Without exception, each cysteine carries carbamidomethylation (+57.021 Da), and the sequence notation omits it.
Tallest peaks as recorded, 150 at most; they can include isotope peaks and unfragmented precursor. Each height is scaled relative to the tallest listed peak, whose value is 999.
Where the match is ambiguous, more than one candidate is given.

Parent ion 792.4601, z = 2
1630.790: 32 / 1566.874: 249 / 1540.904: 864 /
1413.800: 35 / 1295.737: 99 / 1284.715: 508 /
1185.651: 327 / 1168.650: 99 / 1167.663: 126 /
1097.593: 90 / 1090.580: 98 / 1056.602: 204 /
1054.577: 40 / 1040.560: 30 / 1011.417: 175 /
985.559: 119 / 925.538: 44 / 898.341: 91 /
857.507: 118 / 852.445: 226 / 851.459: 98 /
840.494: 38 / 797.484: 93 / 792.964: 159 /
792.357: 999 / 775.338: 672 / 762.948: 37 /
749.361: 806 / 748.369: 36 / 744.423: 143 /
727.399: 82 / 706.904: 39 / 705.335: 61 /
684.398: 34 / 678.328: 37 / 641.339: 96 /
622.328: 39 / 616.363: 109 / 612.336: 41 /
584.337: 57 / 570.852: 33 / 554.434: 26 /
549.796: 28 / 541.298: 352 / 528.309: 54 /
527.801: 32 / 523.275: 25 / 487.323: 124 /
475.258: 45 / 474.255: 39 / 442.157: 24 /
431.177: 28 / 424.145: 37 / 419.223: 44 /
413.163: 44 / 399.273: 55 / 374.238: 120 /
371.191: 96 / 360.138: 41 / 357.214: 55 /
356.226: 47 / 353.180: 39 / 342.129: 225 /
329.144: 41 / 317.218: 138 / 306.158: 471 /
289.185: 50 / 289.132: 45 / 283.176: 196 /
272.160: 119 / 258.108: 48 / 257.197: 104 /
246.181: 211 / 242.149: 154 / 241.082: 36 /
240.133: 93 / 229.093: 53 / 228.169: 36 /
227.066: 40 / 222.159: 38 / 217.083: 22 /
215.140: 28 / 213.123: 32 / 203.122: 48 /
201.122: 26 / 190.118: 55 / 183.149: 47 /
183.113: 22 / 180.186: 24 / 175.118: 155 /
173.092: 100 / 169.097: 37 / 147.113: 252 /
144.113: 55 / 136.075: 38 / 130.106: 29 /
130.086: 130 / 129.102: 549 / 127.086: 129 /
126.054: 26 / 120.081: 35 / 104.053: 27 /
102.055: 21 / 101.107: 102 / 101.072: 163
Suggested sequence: [Carbamyl]-KKVEAQLQELQVK
Probability correct: 35%
Could also be: K[Carbamyl]KVEAQLQELQVK (35%); KK[Carbamyl]VEAQLQELQVK (15%)
The fragments leave the site open.
Protein's organism: Homo sapiens | Observed mass: 1582.906 Da
Identified fragments, assuming the first: 147.113 y1, 246.181 y2, 374.238 y3, 487.323 y4, 616.363 y5, 744.423 y6, 857.507 y7, 985.559 y8, 1056.602 y9, 1185.651 y10, 1284.715 y11, 706.904 y12²⁺, 399.273 b3, 528.309 b4, 727.399 b6, 840.494 b7, 1097.593 b9, 129.102 y1-H2O, 130.086 y1-NH3, 228.169 y2-H2O, 356.226 y3-H2O, 357.214 y3-NH3, 283.176 b2-NH3, 144.113 a1, 329.144 internal EAQ, 353.180 internal LQE-H2O, 371.191 internal LQE, 101.072 imm Q, 101.107 imm K, 102.055 imm E, 130.106 y1-H2O isotope

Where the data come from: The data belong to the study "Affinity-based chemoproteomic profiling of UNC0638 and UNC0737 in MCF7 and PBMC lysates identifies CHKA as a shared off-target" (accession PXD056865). Derived from Homo sapiens. Recorded for this sample: strain: peripheral blood mononuclear cells; material: whole cell lysate; extract: affinity pull-down on immobilised UNC0965 (biotinylated UNC0638). Enzyme: trypsin. Instrument of acquisition: Q Exactive. Note that fragments of known charge are reported as if singly charged.